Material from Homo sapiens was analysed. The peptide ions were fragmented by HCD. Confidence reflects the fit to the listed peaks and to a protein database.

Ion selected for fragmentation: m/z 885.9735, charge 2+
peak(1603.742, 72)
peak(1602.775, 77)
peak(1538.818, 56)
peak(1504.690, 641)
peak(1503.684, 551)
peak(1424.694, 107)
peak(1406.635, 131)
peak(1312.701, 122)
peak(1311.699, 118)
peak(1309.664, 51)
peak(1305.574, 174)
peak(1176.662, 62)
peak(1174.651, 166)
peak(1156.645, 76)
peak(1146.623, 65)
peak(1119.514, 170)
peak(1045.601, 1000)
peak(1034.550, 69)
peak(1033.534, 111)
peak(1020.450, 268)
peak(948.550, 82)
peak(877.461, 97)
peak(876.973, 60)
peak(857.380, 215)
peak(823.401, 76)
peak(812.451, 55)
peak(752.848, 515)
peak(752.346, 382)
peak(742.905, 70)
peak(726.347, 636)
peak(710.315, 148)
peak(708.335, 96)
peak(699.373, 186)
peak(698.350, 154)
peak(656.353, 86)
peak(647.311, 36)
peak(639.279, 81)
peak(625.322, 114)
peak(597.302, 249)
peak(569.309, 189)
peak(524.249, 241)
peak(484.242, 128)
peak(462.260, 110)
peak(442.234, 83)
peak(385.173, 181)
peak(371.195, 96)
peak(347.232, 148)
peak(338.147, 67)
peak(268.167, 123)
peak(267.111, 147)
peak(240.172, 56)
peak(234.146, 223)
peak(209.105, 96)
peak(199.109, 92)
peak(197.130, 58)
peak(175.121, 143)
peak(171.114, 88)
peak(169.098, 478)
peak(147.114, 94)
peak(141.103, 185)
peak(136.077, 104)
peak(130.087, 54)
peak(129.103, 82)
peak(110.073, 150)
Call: SSLTAHEPPLLYDLSK (0.99)
Error: +7.0 ppm
Protein match: Arylsulfatase A (ARSA, P15289)
Protein positions: 418-433
Protein's organism: Homo sapiens
Order not fixed by the main ion series: S1-A5, P9-L10
Fragment annotation: 110.073 -> immonium H | 129.103 -> y1-H2O | 130.087 -> y1-NH3 | 136.077 -> immonium Y | 147.114 -> y1 | 234.146 -> y2 | 338.147 -> internal AHE | 347.232 -> y3 | 371.195 -> b4-H2O | 442.234 -> b5-H2O | 462.260 -> y4 | 569.309 -> a6 | 597.302 -> b6 | 625.322 -> y5 | 656.353 -> y11++ | 698.350 -> a7 | 699.373 -> internal PPLLYD | 708.335 -> b7-H2O | 726.347 -> b7 | 823.401 -> b8 | 876.973 -> prec-H2O++ | 877.461 -> prec-NH3++ | 948.550 -> y8 | 1033.534 -> b10 | 1045.601 -> y9 | 1146.623 -> b11 | 1156.645 -> y10-H2O | 1174.651 -> y10 | 1311.699 -> y11 | 1312.701 -> y11 isotope